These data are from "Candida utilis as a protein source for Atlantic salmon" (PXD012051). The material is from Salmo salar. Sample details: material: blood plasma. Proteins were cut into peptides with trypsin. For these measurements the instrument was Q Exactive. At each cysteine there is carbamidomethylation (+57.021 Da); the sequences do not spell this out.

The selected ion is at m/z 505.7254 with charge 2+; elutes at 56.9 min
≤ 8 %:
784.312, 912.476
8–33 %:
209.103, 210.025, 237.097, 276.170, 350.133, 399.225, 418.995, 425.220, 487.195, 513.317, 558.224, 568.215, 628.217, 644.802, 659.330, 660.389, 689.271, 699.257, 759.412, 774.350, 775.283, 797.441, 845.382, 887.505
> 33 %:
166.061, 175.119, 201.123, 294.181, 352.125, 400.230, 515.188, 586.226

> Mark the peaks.
294.181 [y2 +FK], 425.220 [y3 +M], 659.330 [y5 +YA], 774.350 [y6 +D], 845.382 [y7 +A], 166.061 [b1 +(fo)-H], 237.097 [b2 +A], 352.125 [b3 +D], 515.188 [b4 +Y], 586.226 [b5 +A], 276.170 [y2-H2O], 568.215 [b5-H2O], 699.257 [b6-H2O], 350.133 [b6-H2O(2+)], 209.103 [a2], 487.195 [a4]

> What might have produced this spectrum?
{"(fo)-HADYAMFK": "90%"}

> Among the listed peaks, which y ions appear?
y2, y3, y5, y6 and y7.

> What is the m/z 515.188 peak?
You are looking at b4 at m/z 515.188, which corresponds to the first 4 residues (HADY), charge 1+.